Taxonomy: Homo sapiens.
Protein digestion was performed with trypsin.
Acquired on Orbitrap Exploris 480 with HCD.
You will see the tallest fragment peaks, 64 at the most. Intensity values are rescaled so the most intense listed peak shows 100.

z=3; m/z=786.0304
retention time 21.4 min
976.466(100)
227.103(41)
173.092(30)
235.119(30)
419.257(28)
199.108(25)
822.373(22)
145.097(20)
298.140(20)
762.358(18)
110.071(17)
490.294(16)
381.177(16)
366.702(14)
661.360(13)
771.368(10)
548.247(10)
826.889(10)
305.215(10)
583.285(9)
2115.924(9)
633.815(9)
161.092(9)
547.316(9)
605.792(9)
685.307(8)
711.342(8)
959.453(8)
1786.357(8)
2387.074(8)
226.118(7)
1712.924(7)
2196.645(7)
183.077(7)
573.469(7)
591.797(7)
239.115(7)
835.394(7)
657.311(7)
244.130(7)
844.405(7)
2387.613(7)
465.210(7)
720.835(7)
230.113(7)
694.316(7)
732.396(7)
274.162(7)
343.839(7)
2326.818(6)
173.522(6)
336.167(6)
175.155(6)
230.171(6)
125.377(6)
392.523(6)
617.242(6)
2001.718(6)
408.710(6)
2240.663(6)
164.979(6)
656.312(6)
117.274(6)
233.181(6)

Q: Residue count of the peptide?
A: 20 residues in total.

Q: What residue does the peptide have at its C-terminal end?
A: Alanine (A)

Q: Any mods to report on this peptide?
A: Yes, it is modified: a TMTpro tag on the N-terminus.

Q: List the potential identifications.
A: (+304.21)-NAGNAEDPHTETQQPEATAA [almost certain, 99%]

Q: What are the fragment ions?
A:
mz,ion
110.071,imm H
161.092,y2
244.130,y3-H2O
298.140,PEA internal
305.215,intact tag
336.167,PHT internal
419.257,b1
465.210,PHTE internal
490.294,b2
547.316,b3
605.792,b9++
656.312,b10++
661.360,b4
694.316,PHTETQ internal
720.835,b11++
732.396,b5
762.358,b12-H2O++
771.368,b12++
835.394,b13++
844.405,b6-NH3
976.466,b7

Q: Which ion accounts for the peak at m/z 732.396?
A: m/z: 732.396 | Ion: b5 | Description: the first 5 residues (NAGNA), charge 1+

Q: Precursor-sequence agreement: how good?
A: Error in ppm: -8.7 (calculated m/z 786.0373).